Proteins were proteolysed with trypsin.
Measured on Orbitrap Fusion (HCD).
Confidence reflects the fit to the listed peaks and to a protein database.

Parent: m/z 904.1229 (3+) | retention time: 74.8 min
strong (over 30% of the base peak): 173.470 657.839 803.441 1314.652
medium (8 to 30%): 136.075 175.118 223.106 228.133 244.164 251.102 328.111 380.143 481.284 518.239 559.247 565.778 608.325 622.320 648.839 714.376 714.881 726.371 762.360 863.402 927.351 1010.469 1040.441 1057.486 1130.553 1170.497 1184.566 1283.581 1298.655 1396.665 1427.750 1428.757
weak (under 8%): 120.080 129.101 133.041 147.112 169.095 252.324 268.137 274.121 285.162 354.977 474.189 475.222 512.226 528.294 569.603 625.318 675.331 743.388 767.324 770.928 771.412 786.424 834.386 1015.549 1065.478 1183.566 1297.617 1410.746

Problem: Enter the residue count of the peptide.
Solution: 25 residues in total.

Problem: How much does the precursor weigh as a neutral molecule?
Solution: In daltons, 2709.347, from (m/z − 1.00728) × 3.

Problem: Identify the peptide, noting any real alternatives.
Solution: QRPVPPQPDDLAIIC(cam)FTSGTTGDPK
Posterior probability: 0.99
Also possible: none

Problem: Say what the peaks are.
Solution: y1+ 147.112, y2+ 244.164, y7+ 675.331, y8+ 762.360, y9+ 863.402, y10+ 1010.469, y11+ 1170.497, y12+ 1283.581, y13+ 1396.665, b2+ 285.162, b4+ 481.284, b7+ 803.441, b10+ 1130.553, b10++ 565.778, b11++ 622.320, b12++ 657.839, b13+ 1427.750, b13++ 714.376, b14++ 770.928, y1-H2O+ 129.101, b2-NH3+ 268.137, b7-NH3+ 786.424, b12-H2O++ 648.839, int IC(cam) 274.121, int PDD 328.111, int PDDLAI 625.318, imm. F 120.080, imm. C(cam) 133.041, b13++ 13C 714.881, b13+ 13C 1428.757

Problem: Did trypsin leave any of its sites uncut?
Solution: Missed cleavages: none.

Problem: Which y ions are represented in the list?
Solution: y1, y2, y7, y8, y9, y10, y11, y12 and y13.

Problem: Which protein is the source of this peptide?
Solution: Long-chain-fatty-acid--CoA ligase (H4Q32_021217, A0ABQ8M2L5), residues 271 to 295.